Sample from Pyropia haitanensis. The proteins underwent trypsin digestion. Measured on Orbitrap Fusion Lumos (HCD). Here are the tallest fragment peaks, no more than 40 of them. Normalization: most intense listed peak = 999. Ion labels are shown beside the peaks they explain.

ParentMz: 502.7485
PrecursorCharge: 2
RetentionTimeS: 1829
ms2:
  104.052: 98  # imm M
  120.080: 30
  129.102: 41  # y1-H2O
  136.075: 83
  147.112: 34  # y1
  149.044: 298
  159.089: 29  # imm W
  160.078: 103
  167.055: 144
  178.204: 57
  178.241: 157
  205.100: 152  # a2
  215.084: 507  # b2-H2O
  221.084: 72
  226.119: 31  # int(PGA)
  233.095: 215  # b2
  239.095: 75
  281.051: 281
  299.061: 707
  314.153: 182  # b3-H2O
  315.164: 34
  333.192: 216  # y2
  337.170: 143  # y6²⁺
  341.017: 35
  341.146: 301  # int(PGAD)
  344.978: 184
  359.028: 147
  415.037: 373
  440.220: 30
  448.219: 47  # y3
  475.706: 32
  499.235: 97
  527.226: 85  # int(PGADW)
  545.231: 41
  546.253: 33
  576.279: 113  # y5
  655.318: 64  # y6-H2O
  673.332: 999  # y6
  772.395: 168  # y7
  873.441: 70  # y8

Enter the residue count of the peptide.
A total of 9 residues.

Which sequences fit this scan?
MTVPGADWK
ID confidence: 0.99
Next best: none found

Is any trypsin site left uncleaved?
None were missed.